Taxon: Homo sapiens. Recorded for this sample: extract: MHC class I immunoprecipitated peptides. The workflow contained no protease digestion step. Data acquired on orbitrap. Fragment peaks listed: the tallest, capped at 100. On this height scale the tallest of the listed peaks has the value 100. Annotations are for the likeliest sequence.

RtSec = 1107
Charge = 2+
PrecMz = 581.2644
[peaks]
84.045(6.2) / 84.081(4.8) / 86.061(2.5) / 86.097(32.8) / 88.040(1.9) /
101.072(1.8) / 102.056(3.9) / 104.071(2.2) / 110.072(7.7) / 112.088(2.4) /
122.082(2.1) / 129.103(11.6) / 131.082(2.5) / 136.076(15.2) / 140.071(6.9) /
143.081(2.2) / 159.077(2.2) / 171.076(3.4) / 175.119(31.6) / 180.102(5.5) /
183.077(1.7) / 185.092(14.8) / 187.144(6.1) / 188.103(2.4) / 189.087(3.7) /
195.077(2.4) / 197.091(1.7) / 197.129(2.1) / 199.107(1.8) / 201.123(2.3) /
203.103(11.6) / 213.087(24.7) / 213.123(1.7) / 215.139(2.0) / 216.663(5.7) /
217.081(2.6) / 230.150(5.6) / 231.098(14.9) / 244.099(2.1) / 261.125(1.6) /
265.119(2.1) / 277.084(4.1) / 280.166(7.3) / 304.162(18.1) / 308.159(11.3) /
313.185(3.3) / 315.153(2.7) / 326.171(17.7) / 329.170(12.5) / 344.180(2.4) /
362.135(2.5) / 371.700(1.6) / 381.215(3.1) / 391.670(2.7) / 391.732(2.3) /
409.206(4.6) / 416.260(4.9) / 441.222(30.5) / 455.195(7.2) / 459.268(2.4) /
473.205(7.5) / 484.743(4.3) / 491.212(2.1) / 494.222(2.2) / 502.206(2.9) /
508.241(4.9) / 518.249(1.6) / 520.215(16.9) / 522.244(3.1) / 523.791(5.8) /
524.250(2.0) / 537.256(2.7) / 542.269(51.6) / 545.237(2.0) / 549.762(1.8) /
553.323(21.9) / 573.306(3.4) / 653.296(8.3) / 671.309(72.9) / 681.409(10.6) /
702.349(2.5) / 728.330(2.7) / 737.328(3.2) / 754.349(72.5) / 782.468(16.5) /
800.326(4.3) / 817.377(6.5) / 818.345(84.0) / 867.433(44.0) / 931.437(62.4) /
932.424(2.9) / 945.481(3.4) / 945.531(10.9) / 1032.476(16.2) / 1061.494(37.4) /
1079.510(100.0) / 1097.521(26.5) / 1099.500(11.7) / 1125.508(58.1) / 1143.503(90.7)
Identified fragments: 175.119 = y(1) +R | 304.162 = y(2) +E | 441.222 = y(3) +H | 542.269 = y(4) +T | 671.309 = y(5) +E | 818.345 = y(6) +M(ox) | 931.437 = y(7) +L | 1032.476 = y(8) +T | 231.098 = b(2) +ET | 344.180 = b(3) +L | 491.212 = b(4) +M(ox) | 524.250 = y(4)-18 | 653.296 = y(5)-18 | 754.349 = y(6)-64 | 800.326 = y(6)-18 | 867.433 = y(7)-64 | 213.087 = b(2)-18 | 326.171 = b(3)-18 | 473.205 = b(4)-18 | 102.056 = a(1) | 203.103 = a(2) | 84.045 = imm E-18 | 86.097 = imm L/I | 110.072 = imm H | 112.088 = imm R-17
Proposed peptides:
- ETLM(ox)ETHER (0.99)
Formula: C46H76N14O19S
Calculated mass: 1160.5132 Da
Precursor mass error: +0.9 ppm
Explained intensity: 49%
Bond coverage: 8 of 8
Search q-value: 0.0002
Source protein: 3-hydroxy-3-methylglutaryl-coenzyme A reductase (HMGCR, P04035)
Organism: Homo sapiens
Measured neutral mass: 1160.514 Da
Order not fixed by the main ion series: none